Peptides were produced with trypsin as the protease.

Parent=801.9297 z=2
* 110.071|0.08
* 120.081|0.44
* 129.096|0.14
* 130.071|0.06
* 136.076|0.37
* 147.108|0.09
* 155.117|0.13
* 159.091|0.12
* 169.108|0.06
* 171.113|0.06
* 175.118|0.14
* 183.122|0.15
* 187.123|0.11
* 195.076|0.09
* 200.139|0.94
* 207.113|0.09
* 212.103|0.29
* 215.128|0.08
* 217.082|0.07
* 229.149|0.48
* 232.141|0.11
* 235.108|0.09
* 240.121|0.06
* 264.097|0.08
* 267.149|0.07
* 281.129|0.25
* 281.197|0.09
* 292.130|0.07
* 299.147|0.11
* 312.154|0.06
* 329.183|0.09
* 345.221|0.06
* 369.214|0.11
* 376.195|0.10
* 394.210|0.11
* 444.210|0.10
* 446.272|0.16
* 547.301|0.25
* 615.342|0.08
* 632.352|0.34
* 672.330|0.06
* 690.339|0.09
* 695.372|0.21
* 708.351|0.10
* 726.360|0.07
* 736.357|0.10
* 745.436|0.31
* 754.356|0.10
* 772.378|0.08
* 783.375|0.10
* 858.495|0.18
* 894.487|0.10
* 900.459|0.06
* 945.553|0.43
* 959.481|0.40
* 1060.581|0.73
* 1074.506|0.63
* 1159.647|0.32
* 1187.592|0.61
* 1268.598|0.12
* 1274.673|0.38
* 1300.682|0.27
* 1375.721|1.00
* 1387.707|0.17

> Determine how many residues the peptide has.
Its length is 14 residues.

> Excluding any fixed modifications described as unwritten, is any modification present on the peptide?
No, nothing to report.

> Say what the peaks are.
159.091 imm(W), 171.113 int IG, 175.118 y1, 200.139 a2, 217.082 int TD, 232.141 y2, 312.154 b3-NH3, 329.183 b3, 345.221 y3, 444.210 b4, 446.272 y4, 632.352 y5, 745.436 y6, 945.553 y8, 1060.581 y9, 1159.647 y10, 1274.673 y11, 1375.721 y12

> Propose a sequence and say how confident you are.
NITDVDSLIWTIGR (confident, 99%)

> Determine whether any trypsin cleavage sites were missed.
Zero.